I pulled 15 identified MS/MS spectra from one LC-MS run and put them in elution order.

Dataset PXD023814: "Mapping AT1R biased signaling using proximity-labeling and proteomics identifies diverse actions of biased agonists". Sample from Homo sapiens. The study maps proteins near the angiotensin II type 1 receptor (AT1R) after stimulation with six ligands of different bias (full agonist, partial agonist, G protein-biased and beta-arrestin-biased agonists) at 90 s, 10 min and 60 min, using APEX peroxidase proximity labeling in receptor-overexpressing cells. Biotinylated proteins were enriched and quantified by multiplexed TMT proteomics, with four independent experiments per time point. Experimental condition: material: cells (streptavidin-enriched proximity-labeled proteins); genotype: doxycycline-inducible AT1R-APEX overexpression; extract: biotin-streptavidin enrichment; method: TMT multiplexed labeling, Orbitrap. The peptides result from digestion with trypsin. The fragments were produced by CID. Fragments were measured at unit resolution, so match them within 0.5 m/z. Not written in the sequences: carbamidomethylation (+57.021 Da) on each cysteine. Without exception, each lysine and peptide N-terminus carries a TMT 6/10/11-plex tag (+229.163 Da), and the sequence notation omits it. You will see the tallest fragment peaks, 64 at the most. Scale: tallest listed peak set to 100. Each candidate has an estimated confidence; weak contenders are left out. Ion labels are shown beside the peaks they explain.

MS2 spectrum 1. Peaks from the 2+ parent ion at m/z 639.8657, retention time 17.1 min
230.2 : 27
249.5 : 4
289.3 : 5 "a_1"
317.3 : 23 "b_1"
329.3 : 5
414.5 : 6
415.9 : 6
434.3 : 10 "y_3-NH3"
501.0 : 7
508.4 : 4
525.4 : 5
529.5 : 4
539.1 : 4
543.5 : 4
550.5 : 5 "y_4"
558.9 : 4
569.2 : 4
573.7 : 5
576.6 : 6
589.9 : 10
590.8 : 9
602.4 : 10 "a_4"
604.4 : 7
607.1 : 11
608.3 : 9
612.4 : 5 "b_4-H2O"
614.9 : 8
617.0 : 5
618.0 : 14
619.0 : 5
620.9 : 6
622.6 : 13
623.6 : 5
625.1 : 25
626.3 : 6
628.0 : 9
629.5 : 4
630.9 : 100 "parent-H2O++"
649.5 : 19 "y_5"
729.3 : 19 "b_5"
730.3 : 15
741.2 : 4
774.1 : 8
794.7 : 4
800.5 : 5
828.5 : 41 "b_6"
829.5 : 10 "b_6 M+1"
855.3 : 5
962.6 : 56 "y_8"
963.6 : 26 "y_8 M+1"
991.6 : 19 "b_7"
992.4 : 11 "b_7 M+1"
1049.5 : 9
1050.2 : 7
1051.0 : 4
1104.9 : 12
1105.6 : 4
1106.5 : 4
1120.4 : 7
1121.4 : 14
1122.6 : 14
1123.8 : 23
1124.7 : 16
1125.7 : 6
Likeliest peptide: SPSEVVYLR (99%)
Mods: only the fixed ones
Chemical formula: C55[13C]4H96N13[15N]O17
Residues the ladder does not order: P2-E4, L8-R9

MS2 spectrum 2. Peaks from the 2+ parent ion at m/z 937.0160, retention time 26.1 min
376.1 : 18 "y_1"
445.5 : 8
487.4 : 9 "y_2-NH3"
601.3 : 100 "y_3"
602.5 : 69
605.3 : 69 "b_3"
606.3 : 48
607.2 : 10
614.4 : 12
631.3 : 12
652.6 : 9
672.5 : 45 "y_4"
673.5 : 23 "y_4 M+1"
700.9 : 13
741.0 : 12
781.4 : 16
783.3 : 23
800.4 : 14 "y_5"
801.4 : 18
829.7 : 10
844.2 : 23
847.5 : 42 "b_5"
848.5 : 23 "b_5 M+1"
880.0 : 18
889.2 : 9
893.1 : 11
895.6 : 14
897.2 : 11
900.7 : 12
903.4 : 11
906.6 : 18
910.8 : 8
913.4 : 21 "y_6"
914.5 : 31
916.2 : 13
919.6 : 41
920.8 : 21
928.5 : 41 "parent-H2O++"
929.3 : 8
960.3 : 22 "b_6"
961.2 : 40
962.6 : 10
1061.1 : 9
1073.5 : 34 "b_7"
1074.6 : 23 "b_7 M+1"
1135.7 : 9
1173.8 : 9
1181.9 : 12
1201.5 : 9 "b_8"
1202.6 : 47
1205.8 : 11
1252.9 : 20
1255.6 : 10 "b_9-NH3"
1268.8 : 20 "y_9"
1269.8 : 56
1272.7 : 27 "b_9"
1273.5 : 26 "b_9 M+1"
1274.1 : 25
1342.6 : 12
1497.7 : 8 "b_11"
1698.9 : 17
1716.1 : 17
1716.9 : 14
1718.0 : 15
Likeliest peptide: MEDQNIIQAPQK (99%)
Mods: only the fixed ones
Chemical formula: C75[13C]8H139N19[15N]2O25S
Residues the ladder does not order: M1-D3, Q4-N5, P10-Q11

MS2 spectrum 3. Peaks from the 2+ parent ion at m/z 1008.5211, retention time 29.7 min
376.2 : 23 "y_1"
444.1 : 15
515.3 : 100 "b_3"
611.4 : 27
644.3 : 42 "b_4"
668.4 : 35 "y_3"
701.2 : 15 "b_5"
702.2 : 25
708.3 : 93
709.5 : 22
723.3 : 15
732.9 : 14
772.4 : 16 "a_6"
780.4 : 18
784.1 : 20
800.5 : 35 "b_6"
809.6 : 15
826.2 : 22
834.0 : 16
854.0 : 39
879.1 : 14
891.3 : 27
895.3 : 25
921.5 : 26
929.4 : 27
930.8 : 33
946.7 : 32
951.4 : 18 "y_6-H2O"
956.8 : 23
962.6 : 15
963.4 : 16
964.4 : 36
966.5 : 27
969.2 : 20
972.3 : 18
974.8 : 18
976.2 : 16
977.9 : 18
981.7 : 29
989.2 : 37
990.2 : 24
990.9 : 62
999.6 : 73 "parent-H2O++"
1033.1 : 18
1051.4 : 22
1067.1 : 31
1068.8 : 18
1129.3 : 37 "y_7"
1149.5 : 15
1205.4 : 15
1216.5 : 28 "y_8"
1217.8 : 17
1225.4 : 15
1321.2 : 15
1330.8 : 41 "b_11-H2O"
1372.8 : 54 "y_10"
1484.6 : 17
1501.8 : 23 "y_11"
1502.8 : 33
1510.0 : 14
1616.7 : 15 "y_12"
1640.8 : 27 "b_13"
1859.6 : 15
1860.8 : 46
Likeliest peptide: GLDEGVSCTSIYEK (99%)
Mods: only the fixed ones
Chemical formula: C81[13C]8H144N18[15N]2O30S
Residues the ladder does not order: G1-L2, C8-I11, Y12-E13

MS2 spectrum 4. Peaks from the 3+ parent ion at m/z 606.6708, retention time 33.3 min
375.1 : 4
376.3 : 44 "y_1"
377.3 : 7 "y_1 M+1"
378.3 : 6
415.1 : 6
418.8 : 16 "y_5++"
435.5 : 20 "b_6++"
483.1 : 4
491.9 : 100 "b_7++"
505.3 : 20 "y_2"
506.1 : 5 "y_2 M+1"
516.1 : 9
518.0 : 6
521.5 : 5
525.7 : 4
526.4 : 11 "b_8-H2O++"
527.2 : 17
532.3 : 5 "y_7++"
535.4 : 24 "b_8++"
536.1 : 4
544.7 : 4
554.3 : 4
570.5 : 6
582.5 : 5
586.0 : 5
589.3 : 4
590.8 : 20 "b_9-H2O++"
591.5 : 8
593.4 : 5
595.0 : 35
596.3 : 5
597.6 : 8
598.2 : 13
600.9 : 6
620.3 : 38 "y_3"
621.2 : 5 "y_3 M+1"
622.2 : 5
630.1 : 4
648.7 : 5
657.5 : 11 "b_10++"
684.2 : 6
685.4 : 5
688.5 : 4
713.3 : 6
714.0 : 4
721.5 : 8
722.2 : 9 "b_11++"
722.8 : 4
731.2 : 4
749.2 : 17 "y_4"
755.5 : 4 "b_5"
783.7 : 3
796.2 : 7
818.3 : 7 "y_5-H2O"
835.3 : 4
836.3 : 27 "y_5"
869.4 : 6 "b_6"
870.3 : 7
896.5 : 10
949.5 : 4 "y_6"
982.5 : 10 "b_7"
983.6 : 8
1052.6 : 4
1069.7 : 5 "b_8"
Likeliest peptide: NLLNANLSEDEK (99%)
Mods: only the fixed ones
Chemical formula: C72[13C]8H134N18[15N]2O27
Residues the ladder does not order: N1-A5

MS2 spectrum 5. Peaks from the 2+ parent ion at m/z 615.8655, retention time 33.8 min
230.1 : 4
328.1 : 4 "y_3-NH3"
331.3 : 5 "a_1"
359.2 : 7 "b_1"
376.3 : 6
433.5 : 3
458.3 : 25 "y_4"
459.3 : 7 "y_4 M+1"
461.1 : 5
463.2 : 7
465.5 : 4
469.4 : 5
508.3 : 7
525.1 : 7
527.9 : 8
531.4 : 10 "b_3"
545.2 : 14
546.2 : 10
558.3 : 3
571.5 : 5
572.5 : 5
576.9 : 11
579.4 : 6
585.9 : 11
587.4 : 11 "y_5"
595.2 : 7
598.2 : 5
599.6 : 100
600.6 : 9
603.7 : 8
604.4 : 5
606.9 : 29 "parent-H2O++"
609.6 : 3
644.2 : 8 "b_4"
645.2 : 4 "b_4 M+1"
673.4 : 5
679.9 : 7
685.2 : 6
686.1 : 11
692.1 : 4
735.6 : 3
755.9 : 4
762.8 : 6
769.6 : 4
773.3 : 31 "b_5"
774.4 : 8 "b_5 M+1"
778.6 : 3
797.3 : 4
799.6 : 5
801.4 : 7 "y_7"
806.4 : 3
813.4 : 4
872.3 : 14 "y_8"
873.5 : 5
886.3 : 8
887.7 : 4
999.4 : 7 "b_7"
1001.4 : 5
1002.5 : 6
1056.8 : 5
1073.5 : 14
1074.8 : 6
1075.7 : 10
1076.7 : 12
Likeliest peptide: EATLELLGR (99%)
Mods: only the fixed ones
Chemical formula: C51[13C]4H96N13[15N]O17
Residues the ladder does not order: G8-R9

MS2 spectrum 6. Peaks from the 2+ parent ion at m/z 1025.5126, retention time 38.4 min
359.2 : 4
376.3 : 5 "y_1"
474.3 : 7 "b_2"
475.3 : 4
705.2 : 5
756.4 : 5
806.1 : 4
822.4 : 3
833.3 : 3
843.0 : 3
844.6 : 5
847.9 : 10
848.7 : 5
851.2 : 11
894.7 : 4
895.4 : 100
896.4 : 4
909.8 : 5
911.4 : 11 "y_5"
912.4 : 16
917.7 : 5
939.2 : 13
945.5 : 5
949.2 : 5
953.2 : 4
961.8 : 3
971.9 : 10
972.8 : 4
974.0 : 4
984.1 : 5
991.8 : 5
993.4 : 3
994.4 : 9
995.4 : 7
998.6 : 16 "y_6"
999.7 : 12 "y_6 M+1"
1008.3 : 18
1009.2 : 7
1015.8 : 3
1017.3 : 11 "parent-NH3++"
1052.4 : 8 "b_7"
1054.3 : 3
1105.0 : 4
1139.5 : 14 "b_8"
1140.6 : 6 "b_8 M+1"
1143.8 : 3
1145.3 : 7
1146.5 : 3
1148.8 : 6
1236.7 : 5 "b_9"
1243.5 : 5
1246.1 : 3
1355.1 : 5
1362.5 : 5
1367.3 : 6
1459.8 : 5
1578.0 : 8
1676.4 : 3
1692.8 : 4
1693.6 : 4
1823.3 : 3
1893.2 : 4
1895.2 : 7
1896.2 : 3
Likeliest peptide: EDSENTFSPYQFK (90%)
Mods: only the fixed ones
Chemical formula: C87[13C]8H138N18[15N]2O30
Residues the ladder does not order: E1-D2, S3-F7, Y10-F12

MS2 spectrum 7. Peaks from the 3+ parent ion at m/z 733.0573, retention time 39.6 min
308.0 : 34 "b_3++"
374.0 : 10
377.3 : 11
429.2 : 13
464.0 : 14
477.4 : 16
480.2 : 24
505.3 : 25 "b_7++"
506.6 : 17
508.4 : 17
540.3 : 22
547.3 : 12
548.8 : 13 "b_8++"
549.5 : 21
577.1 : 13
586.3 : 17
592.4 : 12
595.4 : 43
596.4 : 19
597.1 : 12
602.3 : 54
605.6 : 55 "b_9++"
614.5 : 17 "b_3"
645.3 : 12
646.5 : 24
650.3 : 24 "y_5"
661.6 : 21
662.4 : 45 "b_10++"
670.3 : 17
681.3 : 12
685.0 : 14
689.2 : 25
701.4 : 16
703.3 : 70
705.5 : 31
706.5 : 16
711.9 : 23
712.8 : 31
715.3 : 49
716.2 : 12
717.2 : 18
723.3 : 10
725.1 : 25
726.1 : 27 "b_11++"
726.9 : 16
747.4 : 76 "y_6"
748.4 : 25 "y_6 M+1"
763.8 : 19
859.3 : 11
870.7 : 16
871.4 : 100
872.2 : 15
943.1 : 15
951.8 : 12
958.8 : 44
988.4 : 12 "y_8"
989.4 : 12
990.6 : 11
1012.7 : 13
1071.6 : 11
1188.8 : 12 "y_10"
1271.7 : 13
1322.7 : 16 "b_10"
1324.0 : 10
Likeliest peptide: LRDPAVQSLLQPGECER (99%)
Mods: only the fixed ones
Chemical formula: C90[13C]4H158N27[15N]O30S
Residues the ladder does not order: L1-D3, P4-Q7, G13-R17

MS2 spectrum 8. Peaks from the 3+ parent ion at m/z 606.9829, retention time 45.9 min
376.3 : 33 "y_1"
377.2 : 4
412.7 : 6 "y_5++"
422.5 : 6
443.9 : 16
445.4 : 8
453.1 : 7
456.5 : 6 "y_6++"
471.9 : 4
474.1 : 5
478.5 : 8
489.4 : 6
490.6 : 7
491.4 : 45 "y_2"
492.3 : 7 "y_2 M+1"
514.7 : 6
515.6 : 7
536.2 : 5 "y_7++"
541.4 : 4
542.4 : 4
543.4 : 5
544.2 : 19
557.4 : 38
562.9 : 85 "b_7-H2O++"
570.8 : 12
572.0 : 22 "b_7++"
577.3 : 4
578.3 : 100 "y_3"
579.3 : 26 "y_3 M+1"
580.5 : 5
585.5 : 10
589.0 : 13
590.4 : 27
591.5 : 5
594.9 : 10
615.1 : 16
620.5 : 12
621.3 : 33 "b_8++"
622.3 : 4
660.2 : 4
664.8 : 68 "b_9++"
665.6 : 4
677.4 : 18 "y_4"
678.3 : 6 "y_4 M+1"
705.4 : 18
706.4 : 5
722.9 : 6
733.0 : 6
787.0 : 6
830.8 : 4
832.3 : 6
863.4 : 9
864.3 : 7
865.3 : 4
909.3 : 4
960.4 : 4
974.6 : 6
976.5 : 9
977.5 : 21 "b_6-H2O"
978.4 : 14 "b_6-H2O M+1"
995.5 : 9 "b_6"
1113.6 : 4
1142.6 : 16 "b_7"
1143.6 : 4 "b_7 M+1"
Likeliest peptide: FIEECSFVSDK (99%)
Mods: only the fixed ones
Chemical formula: C76[13C]8H129N15[15N]2O25S
Residues the ladder does not order: F1-E4

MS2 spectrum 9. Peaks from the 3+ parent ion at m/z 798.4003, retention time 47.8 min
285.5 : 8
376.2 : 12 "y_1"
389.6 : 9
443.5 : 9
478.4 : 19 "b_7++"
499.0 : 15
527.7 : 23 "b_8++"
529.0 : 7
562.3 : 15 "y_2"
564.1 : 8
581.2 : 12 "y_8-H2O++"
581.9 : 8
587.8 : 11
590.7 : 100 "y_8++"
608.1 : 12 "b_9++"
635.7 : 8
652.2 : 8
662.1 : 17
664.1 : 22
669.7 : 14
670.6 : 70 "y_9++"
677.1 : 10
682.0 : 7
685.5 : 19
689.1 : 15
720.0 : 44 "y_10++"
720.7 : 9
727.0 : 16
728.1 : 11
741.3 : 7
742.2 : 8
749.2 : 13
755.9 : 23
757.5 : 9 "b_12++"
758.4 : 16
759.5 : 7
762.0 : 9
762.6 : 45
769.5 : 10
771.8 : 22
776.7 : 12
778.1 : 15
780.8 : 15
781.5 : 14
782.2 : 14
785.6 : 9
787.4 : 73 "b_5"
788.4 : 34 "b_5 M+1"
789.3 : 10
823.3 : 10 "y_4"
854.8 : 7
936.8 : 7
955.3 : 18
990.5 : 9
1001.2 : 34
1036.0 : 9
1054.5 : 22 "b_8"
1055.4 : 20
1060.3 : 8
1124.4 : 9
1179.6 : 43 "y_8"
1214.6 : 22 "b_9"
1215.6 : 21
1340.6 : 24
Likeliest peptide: EVESLPAVCPSDGCTWK (90%)
Mods: only the fixed ones
Chemical formula: C98[13C]8H167N23[15N]2O33S2
Residues the ladder does not order: E1-L5, P6-A7, P10-D12, C14-T15

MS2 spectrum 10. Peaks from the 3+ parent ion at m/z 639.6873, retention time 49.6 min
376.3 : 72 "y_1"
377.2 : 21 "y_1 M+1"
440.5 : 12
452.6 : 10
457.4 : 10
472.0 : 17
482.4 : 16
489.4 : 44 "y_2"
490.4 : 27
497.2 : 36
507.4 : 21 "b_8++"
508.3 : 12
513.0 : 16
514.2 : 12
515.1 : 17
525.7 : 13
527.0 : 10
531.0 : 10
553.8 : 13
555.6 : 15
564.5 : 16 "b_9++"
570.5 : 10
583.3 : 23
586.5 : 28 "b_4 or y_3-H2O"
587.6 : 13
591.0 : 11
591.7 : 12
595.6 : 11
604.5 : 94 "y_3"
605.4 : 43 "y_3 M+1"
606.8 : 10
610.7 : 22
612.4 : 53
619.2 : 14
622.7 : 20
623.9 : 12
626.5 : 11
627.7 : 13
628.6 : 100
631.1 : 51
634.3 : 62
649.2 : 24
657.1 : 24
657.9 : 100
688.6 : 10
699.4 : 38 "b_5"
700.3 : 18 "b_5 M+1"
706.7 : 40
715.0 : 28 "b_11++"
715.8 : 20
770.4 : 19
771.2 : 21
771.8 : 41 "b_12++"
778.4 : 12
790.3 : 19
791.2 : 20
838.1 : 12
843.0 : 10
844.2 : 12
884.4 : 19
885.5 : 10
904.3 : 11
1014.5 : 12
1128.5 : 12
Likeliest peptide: VGEAIANENWDLK (99%)
Mods: only the fixed ones
Chemical formula: C80[13C]8H139N19[15N]2O26
Residues the ladder does not order: V1-I5, A6-E8

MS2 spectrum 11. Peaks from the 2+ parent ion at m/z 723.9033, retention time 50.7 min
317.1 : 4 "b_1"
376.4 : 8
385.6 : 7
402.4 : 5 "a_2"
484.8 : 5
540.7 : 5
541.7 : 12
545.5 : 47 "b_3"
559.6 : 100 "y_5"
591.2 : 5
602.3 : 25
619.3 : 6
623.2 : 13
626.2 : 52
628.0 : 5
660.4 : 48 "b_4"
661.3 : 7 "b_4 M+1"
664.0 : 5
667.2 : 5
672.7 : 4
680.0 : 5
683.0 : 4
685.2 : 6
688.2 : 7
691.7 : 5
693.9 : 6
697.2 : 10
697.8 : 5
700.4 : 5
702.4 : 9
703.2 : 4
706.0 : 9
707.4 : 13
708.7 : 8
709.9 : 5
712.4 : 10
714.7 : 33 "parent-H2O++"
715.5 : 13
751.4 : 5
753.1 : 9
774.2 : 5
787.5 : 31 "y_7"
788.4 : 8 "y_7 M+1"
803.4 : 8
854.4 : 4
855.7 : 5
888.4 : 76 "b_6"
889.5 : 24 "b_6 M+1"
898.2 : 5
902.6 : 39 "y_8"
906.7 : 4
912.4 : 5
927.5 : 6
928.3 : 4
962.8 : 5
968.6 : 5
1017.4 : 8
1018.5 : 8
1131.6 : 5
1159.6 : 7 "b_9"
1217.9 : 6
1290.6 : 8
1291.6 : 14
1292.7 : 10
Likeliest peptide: SLDDIDLSALR (99%)
Mods: only the fixed ones
Chemical formula: C59[13C]4H108N15[15N]O22
Residues the ladder does not order: L2-D3, I5-D6, L7-A9, L10-R11

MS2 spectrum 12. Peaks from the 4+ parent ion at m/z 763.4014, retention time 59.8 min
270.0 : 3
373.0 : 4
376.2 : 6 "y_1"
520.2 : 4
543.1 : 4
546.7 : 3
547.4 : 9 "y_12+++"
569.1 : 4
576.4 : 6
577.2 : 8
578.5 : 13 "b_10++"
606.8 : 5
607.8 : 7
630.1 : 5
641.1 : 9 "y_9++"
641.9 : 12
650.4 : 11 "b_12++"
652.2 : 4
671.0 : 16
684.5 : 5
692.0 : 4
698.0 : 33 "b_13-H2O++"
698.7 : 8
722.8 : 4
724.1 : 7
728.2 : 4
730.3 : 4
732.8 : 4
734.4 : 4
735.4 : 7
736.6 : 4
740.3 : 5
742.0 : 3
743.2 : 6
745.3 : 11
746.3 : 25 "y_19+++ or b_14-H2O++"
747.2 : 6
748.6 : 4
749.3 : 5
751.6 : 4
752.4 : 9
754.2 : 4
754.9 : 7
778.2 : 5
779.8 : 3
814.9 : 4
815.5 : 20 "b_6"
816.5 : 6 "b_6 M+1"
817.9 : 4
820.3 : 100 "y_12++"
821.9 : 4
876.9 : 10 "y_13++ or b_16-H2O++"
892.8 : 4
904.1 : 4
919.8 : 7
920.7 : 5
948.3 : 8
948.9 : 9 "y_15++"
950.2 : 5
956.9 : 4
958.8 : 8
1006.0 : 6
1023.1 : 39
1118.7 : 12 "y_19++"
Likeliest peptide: SEIANAPDGAGSLPCTELPHDLSLK (90%)
Mods: only the fixed ones
Chemical formula: C126[13C]8H218N32[15N]2O44S
Residues the ladder does not order: S1-A6, P7-A10, G11-S12, P14-T16, E17-L24

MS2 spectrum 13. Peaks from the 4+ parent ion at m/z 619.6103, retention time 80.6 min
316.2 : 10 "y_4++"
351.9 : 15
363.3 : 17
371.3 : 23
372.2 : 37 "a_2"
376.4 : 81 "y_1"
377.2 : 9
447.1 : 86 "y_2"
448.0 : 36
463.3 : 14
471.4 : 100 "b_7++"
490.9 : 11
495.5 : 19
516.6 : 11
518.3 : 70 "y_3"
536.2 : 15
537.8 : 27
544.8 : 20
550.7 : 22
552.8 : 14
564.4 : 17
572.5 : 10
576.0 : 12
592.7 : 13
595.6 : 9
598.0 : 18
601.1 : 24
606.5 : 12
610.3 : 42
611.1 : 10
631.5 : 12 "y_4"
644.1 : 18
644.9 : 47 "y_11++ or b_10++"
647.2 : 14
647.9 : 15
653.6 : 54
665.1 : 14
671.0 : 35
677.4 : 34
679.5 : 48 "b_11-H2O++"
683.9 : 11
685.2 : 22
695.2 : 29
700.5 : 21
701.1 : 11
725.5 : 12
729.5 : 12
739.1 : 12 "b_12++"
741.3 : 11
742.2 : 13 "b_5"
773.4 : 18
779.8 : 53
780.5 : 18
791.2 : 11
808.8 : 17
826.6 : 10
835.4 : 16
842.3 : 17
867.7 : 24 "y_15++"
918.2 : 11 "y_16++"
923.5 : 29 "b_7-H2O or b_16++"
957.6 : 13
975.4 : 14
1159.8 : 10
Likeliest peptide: AVQLTQAMDTSTVGVLLAAK (90%)
Mods: only the fixed ones
Chemical formula: C103[13C]8H193N25[15N]2O33S
Residues the ladder does not order: A1-L4, Q6-A7, M8-T12, V13-L16

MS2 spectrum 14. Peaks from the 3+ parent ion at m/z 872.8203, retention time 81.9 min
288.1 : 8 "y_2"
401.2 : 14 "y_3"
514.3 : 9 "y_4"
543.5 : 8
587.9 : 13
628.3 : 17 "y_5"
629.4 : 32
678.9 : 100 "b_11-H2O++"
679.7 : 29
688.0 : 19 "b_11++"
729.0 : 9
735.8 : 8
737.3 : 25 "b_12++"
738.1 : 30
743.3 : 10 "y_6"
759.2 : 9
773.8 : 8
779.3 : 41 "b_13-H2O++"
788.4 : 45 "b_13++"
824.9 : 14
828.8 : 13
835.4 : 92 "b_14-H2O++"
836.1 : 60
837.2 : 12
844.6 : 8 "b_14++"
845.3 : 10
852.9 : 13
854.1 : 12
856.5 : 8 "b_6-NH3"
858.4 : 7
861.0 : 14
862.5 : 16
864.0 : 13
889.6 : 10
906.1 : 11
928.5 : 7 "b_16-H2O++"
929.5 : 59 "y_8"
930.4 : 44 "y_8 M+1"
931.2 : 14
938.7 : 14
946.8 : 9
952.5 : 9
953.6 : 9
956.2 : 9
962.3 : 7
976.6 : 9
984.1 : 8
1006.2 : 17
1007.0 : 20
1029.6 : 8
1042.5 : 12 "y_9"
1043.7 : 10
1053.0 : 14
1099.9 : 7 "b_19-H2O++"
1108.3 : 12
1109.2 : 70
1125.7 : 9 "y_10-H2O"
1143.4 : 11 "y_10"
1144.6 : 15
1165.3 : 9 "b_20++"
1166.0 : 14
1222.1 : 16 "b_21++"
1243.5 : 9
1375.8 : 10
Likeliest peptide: LMSLQATEATVVTLGEDNLIIR (90%)
Mods: only the fixed ones
Chemical formula: C111[13C]4H199N28[15N]O37S
Residues the ladder does not order: L1-V11, G15-E16

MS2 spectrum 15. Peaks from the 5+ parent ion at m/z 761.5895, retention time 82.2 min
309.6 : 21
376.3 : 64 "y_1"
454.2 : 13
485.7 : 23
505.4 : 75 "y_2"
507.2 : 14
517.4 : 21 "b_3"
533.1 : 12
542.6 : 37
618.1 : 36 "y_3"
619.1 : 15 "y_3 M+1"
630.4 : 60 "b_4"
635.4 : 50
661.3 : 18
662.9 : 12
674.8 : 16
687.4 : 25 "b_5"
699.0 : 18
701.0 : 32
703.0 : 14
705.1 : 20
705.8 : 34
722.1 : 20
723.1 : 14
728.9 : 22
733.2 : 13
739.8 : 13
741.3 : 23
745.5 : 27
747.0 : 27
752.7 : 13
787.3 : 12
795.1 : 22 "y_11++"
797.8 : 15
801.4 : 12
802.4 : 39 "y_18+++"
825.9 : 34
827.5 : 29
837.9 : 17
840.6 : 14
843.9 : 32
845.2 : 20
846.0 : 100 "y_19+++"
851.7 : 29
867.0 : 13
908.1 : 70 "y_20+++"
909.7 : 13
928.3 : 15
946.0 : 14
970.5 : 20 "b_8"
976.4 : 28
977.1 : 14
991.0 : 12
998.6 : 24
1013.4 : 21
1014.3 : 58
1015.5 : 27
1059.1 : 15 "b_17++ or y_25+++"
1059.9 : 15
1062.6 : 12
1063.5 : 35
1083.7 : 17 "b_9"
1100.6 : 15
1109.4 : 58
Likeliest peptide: STVIGPGELWMQVDDCVVAQNMHELFLEK (90%)
Mods: only the fixed ones
Chemical formula: C163[13C]8H269N39[15N]2O50S3
Residues the ladder does not order: S1-V3, P6-E8, Q12-V18, A19-F26